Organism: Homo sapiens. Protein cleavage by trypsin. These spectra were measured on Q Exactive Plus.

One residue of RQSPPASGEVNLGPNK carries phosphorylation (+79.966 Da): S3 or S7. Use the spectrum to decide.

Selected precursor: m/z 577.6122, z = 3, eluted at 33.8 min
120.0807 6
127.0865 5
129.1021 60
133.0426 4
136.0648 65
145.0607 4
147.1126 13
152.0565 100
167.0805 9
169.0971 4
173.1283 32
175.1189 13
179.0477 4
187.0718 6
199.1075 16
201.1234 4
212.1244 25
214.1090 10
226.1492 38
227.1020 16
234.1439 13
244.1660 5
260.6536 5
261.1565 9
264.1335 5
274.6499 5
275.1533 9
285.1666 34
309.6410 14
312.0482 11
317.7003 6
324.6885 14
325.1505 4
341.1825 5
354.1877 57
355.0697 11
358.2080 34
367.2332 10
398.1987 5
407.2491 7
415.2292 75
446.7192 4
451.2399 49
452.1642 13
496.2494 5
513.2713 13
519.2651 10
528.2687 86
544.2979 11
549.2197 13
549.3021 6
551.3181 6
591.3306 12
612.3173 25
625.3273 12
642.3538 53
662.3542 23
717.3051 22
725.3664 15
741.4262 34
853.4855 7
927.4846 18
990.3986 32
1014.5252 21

Supporting ion data: b3+ at 452.1642, b6+ at 717.3051 and y10+ at 1014.5252. Fit: S3, not S7. Result: site S3, RQS[Phospho]PPASGEVNLGPNK.

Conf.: 0.99
Assigned peaks: 415.2292 (y4+), 129.1021 (y1-H2O+), 354.1877 (b3-H3PO4+), 642.3538 (y6+), 451.2399 (b4-H3PO4+), 741.4262 (y7+), 285.1666 (b2+), 358.2080 (y3+), 990.3986 (b9+), 717.3051 (b6+), 1014.5252 (y10+), 927.4846 (y9+), 452.1642 (b3+), 147.1126 (y1+), 549.2197 (b4+), 625.3273 (y6-NH3+), 261.1565 (y2+), 187.0718 (internal GE), 496.2494 (b10-H3PO4++), 341.1825 (y3-NH3+), 398.1987 (y4-NH3+), 274.6499 (b5-H3PO4++), 145.0607 (internal SG), 169.0971 (internal PA), 446.7192 (b9-H3PO4++)